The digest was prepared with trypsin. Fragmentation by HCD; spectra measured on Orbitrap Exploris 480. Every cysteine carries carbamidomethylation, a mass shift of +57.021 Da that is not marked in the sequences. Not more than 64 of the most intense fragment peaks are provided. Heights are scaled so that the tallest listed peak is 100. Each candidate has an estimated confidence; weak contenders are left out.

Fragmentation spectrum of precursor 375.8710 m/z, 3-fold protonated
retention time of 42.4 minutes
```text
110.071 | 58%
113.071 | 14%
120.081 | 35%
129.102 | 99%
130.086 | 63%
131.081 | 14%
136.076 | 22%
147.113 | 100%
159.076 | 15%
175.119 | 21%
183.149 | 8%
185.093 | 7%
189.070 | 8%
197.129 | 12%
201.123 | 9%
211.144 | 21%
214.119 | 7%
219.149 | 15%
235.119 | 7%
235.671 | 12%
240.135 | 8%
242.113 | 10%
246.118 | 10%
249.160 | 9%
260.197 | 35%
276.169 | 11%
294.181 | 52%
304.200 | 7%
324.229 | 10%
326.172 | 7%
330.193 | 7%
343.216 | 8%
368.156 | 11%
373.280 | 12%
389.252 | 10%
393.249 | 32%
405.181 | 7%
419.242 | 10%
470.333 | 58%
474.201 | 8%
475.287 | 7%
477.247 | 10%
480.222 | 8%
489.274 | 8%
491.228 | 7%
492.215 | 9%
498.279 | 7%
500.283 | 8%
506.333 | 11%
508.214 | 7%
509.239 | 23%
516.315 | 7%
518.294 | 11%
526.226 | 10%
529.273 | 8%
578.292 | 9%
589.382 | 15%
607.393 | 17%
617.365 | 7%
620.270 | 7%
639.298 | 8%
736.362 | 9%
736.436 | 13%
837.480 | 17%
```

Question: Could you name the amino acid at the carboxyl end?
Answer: Lysine (K)

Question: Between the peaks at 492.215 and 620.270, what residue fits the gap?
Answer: gap=128.055; residue=glutamine (Q); residue mass=128.059

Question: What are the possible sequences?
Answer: KEM[+15.9949]SQIVFK 99%

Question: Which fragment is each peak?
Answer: 120.081 [imm F], 129.102 [y1-H2O], 130.086 [y1-NH3], 147.113 [y1], 197.129 [y3++], 240.135 [b2-H2O], 276.169 [y2-H2O], 294.181 [y2], 393.249 [y3], 405.181 [b3], 474.201 [b4-H2O], 492.215 [b4], 506.333 [y4], 617.365 [y5-NH3], 620.270 [b5]

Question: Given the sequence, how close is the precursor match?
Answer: The calculated m/z comes out at 375.8706, for an error of +1.1 ppm.

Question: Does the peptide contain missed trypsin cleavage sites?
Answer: Count: 1. Location: after K1.